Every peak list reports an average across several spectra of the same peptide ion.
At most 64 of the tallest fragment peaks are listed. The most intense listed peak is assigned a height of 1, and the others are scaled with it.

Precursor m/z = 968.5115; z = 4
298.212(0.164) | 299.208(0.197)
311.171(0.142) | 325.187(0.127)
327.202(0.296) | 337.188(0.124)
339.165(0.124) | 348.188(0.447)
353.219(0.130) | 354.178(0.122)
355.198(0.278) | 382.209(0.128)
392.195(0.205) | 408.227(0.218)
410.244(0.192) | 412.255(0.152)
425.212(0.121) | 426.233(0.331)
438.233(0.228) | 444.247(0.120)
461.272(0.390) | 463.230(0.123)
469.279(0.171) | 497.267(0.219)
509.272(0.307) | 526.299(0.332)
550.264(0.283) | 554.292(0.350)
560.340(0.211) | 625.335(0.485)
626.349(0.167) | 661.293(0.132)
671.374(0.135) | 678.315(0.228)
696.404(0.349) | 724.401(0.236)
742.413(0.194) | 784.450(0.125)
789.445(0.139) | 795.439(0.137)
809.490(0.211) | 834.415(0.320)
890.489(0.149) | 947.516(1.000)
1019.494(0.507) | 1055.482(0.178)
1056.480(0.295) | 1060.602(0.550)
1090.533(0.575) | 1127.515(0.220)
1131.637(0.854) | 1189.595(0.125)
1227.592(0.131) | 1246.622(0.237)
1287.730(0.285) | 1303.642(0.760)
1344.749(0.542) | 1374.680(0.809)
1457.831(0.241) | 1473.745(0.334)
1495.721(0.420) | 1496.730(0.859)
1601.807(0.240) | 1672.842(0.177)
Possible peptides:
#1 IGGAVLGGFLGNTIGGGTGRSLATAAGAVAGGVAGQGVQSAMNK, probable, 90%
Modified residues: none
Cleavages seen: 13 of 43
Ion assignments: int VLGG 327.202, y3 392.195, y4 463.230, y5 550.264, y6-NH3 661.293, y8 834.415, y10 1019.494, y11 1090.533, y12 1189.595, y13 1246.622, y14 1303.642, y15 1374.680, y16 1473.745, y18 1601.807, y19 1672.842

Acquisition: The biological material was derived from Escherichia coli. Fragmentation method: HCD.